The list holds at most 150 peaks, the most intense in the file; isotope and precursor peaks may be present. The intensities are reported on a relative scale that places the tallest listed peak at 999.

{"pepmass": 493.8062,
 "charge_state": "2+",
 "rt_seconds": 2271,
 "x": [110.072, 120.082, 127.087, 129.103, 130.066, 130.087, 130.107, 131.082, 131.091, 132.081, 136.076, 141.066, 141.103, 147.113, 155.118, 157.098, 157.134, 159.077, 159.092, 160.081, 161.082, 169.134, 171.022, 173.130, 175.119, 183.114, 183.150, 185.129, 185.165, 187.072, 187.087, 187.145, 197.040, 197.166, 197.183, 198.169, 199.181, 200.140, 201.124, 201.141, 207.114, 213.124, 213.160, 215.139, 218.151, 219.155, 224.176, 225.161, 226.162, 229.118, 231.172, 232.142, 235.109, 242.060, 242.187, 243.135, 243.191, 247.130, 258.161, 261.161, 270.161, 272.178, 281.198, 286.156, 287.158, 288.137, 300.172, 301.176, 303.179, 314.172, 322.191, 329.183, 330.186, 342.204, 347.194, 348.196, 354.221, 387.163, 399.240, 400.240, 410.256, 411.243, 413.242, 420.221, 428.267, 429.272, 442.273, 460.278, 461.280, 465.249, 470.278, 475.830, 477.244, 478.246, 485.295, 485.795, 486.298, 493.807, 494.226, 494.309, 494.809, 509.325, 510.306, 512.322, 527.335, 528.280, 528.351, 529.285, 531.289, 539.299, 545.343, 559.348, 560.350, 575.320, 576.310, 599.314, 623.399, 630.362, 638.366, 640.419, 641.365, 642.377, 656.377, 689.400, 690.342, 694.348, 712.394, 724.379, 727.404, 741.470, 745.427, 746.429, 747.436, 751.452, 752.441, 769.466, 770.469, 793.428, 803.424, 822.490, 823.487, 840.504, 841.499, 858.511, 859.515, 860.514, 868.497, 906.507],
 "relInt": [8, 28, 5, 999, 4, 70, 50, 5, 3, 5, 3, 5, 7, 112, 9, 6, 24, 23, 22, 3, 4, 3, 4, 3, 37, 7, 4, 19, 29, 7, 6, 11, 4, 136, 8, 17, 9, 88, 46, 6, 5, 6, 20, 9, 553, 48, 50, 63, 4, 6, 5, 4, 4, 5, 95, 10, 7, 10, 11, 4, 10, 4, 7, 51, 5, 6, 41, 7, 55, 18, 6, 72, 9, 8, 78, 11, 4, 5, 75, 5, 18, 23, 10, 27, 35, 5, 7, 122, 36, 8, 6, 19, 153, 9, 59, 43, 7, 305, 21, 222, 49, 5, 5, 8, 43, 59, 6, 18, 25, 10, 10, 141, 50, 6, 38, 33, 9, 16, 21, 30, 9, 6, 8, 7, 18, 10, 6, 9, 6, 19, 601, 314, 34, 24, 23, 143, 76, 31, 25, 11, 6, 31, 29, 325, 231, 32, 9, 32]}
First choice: KLWVIEAK (confidence 0.99)
Modifications: none; Formula: C48H79N11O11; Calculated monoisotopic mass: 985.5961 Da; Matched intensity: 84%; Protein: Disabled homolog 2-interacting protein (DAB2IP, Q5VWQ8); Protein's organism: Homo sapiens; Order not fixed by the main ion series: none
Peaks accounted for:
129.103 → y1-18
745.427 → y6
218.151 → y2
858.511 → y7
746.429 → y6 iso1
493.807 → prec^2
859.515 → y7 iso1
494.309 → prec^2 iso1
769.466 → b6
559.348 → y5
460.278 → y4
147.113 → y1
242.187 → b2
200.140 → y2-18
347.194 → y3
770.469 → b6 iso1
399.240 → int LWV
329.183 → y3-18
130.087 → y1-17
225.161 → b2-17
485.295 → prec-17^2
528.280 → int WVIE
286.156 → int WV
130.107 → y1-18 iso1
224.176 → b2-18
560.350 → y5 iso1
494.809 → prec^2 iso2
219.155 → y2 iso1
201.124 → y2-17
485.795 → prec-17^2 iso1
527.335 → b4
300.172 → int LW
461.280 → y4 iso1
428.267 → b3
747.436 → y6 iso2
860.514 → y7 iso2
840.504 → b7
640.419 → b5
841.499 → b7 iso1
185.165 → int VI-28
751.452 → b6-18
411.243 → b3-17
752.441 → b6-17
159.092 → imm. W
213.160 → int VI
741.470 → a6
314.172 → int IEA
529.285 → int WVIE iso1
410.256 → b3-18
258.161 → int WV-28
822.490 → b7-18
348.196 → y3 iso1
413.242 → int VIEA
243.135 → int IE
215.139 → int IE-28
330.186 → y3-18 iso1
623.399 → b5-17
342.204 → int VIE
512.322 → int LWVI
243.191 → b2 iso1
301.176 → int LW iso1
486.298 → prec-17^2 iso2
201.141 → y2-18 iso1
823.487 → b7-18 iso1
429.272 → b3 iso1
509.325 → b4-18
287.158 → int WV iso1
400.240 → int LWV iso1
510.306 → b4-17
272.178 → int LW-28
226.162 → b2-17 iso1
131.091 → y1-17 iso1

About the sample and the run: Sample origin: Homo sapiens. Precursor fragmentation: HCD.